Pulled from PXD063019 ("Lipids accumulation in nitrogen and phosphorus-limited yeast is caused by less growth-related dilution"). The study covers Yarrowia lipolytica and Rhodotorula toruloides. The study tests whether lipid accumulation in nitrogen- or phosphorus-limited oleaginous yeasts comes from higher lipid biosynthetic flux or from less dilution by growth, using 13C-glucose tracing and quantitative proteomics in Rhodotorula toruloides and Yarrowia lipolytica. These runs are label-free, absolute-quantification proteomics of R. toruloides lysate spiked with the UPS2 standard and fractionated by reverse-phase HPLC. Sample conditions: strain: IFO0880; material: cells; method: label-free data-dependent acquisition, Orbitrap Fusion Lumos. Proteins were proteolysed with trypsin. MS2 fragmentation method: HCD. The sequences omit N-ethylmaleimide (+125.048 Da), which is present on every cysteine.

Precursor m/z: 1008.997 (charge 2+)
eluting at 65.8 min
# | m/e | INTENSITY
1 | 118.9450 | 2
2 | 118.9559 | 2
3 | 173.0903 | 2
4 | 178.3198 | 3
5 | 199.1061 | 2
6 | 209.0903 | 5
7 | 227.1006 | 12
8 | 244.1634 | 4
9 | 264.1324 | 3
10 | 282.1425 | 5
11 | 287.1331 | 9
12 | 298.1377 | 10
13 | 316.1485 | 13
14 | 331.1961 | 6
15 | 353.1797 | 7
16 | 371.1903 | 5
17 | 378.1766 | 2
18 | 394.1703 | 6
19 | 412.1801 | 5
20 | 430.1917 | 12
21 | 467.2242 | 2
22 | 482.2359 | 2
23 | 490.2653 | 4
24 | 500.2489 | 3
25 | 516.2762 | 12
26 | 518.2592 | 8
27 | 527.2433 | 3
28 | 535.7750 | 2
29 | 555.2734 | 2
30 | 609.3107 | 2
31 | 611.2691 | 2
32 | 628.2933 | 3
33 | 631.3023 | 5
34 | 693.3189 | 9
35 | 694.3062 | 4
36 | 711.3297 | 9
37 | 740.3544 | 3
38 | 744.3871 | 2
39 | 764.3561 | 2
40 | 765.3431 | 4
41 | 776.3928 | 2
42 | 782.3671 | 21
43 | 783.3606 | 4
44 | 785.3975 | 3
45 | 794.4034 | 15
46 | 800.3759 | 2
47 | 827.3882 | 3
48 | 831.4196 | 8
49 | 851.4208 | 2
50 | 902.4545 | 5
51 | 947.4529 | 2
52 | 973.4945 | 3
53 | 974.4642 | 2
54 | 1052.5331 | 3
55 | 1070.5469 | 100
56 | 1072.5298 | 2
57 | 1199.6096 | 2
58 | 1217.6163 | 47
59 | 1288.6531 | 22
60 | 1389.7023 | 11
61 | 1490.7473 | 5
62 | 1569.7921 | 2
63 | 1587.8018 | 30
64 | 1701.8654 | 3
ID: [+42.0106]-TTANPTTAFPAASIDGQSPK
Certainty: 99%
Elemental formula: C87H137N23O32 | Share of listed intensity explained: 84% | Cleavages seen: 15 of 19 | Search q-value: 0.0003 | From protein: BY PROTMAP: gi|472583750|gb|EMS21374.1| ubiquitin-conjugating enzyme E2 C [Rhodosporidium toruloides NP11] gi|647402168|emb|CDR48448.1| RHTO0S18e00276g1_1 [Rhodosporidium toruloides] (FGENESH: predicted gene_4.121, A0A0K3C9Q0) | Observed mass: 2015.979 Da | Stretches of unproven order: T1-A3, G16-Q17, P19-K20
Identified fragments:
y2 244.1634
y3 331.1961
y5 516.2762
y6 631.3023
y7 744.3871
y8 831.4196
y9 902.4545
y10 973.4945
y11 1070.5469
y11++ 535.7750
y12 1217.6163
y12++ 609.3107
y13 1288.6531
y14 1389.7023
y15 1490.7473
y16 1587.8018
y16++ 794.4034
y17++ 851.4208
b3 316.1485
b4 430.1917
b5 527.2433
b6 628.2933
b8 800.3759
b9 947.4529
y11-H2O 1052.5331
y12-H2O 1199.6096
y16-H2O 1569.7921
y16-H2O++ 785.3975
b2-H2O 227.1006
b3-H2O 298.1377
b4-H2O 412.1801
b6-NH3 611.2691
b7-H2O 711.3297
b8-H2O 782.3671
b8-NH3 783.3606
internal TA 173.0903
internal PT 199.1061
internal TAN 287.1331
internal PTTA 371.1903
internal PTTAF 518.2592
internal PAASID 555.2734